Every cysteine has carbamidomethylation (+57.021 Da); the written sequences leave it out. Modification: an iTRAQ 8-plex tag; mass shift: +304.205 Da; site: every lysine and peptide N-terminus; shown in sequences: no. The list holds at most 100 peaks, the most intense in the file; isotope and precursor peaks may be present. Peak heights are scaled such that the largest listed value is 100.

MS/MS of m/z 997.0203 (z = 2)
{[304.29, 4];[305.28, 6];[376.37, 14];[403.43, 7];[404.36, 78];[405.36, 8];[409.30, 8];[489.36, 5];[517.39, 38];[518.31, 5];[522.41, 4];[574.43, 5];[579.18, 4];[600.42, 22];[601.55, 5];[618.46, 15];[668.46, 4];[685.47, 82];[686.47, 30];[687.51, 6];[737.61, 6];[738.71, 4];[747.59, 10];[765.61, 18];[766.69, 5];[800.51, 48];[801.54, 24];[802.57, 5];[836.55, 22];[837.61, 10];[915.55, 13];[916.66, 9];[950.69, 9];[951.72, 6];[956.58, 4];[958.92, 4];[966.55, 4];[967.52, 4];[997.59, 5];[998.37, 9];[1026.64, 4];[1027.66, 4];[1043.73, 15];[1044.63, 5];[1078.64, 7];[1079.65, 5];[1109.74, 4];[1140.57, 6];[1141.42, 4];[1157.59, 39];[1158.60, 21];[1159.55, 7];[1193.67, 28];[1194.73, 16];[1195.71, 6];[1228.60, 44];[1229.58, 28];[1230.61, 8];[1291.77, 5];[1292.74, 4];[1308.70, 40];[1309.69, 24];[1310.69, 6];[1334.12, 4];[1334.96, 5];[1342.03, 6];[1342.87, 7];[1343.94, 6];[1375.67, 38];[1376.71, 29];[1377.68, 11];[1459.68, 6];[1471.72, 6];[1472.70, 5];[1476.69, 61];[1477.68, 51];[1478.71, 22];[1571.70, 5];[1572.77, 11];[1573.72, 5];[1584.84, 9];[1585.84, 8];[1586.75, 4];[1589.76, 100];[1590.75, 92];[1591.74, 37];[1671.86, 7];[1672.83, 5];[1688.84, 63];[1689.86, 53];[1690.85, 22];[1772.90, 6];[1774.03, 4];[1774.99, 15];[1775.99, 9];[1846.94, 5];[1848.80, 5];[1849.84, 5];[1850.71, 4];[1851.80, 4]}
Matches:
- VITFANQDDYISFR (confident)
Elemental formula: C84[13C]7H137N22[15N]O27
Theoretical neutral mass: 1992.0259 Da
Bonds covered: 12 of 13
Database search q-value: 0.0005
Peak assignments: 304.29 is y2-H2O | 305.28 is y2-NH3 | 376.37 is a1 | 404.36 is b1 | 405.36 is b1 M+1 | 409.30 is y3 | 489.36 is a2 | 517.39 is b2 | 518.31 is b2 M+1 | 600.42 is b3-H2O | 601.55 is b3-H2O M+1 | 618.46 is b3 | 668.46 is y5-NH3 | 685.47 is y5 | 686.47 is y5 M+1 | 737.61 is a4 | 747.59 is b4-H2O | 765.61 is b4 | 766.69 is b4 M+1 | 800.51 is y6 | 801.54 is y6 M+1 | 836.55 is b5 | 837.61 is b5 M+1 | 915.55 is y7 | 916.66 is y7 M+1 | 950.69 is b6 | 951.72 is b6 M+1 | 1078.64 is b7 | 1079.65 is b7 M+1 | 1140.57 is y9-NH3 | 1141.42 is y9-NH3 M+1 | 1157.59 is y9 | 1158.60 is y9 M+1 | 1193.67 is b8 | 1194.73 is b8 M+1 | 1228.60 is y10 | 1229.58 is y10 M+1 | 1291.77 is b9-NH3 | 1292.74 is b9-NH3 M+1 | 1308.70 is b9 | 1309.69 is b9 M+1 | 1375.67 is y11 | 1376.71 is y11 M+1 | 1459.68 is y12-NH3 | 1471.72 is b10 | 1472.70 is b10 M+1 | 1476.69 is y12 | 1477.68 is y12 M+1 | 1571.70 is y13-H2O | 1572.77 is y13-NH3 | 1573.72 is y13-NH3 M+1 | 1584.84 is b11 | 1585.84 is b11 M+1 | 1589.76 is y13 | 1590.75 is y13 M+1 | 1671.86 is b12 | 1672.83 is b12 M+1

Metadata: The sample was taken from Rattus rattus. Recorded for this sample: material: INS-1E insulinoma cells; strain: INS-1E. Proteolytic enzyme: trypsin. Spectra from LTQ Orbitrap Velos, fragmentation method CID. Fragment tolerance: 0.5 m/z.